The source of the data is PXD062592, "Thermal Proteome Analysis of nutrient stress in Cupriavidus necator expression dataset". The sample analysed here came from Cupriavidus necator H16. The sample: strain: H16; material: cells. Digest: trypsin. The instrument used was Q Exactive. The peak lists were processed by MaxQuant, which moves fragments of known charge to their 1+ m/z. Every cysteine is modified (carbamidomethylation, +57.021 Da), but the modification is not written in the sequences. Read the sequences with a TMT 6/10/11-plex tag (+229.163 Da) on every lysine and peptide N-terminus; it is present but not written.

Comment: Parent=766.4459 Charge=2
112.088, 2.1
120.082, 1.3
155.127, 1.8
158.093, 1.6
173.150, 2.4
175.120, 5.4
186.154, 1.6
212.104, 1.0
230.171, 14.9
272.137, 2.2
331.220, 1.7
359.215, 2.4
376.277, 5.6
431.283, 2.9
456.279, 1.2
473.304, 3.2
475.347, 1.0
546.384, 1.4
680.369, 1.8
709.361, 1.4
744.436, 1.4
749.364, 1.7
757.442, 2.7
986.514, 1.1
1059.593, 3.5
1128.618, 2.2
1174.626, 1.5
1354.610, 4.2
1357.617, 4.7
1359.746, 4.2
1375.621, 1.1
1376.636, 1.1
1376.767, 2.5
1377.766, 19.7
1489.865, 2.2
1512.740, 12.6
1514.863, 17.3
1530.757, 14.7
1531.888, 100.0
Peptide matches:
1) SRPTGEEAVK (probable)
PTMs: only the fixed ones
Theoretical neutral mass: 1530.8772 Da
Explained intensity: 54%
Measured neutral mass: 1530.877 Da
Peaks accounted for:
112.088, 2.1 "imm(R-NH3)"
120.082, 1.3 "n/a"
155.127, 1.8 "n/a"
158.093, 1.6 "n/a"
173.150, 2.4 "n/a"
175.120, 5.4 "n/a"
186.154, 1.6 "n/a"
212.104, 1.0 "n/a"
230.171, 14.9 "whole tag"
272.137, 2.2 "n/a"
331.220, 1.7 "n/a"
359.215, 2.4 "n/a"
376.277, 5.6 "y1"
431.283, 2.9 "n/a"
456.279, 1.2 "b2-NH3"
473.304, 3.2 "b2"
475.347, 1.0 "y2"
546.384, 1.4 "y3"
680.369, 1.8 "n/a"
709.361, 1.4 "n/a"
744.436, 1.4 "n/a"
749.364, 1.7 "n/a"
757.442, 2.7 "precursor-H2O^2+"
986.514, 1.1 "b7"
1059.593, 3.5 "y8"
1128.618, 2.2 "n/a"
1174.626, 1.5 "n/a"
1354.610, 4.2 "n/a"
1357.617, 4.7 "n/a"
1359.746, 4.2 "n/a"
1375.621, 1.1 "n/a"
1376.636, 1.1 "n/a"
1376.767, 2.5 "n/a"
1377.766, 19.7 "n/a"
1489.865, 2.2 "n/a"
1512.740, 12.6 "n/a"
1514.863, 17.3 "n/a"
1530.757, 14.7 "n/a"
1531.888, 100.0 "precursor"